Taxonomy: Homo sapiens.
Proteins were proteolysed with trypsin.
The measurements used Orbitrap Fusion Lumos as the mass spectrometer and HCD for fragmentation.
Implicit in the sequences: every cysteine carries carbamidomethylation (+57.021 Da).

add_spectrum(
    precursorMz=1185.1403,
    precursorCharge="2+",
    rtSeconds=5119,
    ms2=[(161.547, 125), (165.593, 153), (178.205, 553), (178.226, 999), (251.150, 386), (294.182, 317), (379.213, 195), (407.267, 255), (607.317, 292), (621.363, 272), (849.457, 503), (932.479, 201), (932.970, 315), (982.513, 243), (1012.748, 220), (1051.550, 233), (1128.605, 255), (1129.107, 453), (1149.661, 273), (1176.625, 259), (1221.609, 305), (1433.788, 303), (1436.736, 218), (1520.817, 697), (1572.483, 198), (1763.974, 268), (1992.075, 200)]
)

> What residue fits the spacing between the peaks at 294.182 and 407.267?
The two peaks differ by 113.085; this matches leucine or isoleucine (L/I), residue mass 113.084.

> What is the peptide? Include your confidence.
LHQDLK[GG]SGEVTLAEIDVIFK (99%)

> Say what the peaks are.
251.150  b(2)
294.182  y(2)
379.213  b(3)
407.267  y(3)
607.317  b(5)
621.363  y(5)
849.457  b(6)
932.479  b(16)²⁺
1051.550  y(18)-NH3²⁺
1128.605  y(19)²⁺
1129.107  y(19)²⁺ M+1
1176.625  precursor-NH3²⁺
1221.609  b(10)
1433.788  y(13)
1520.817  y(14)

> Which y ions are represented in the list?
y2, y3, y5, y13, y14 and y19.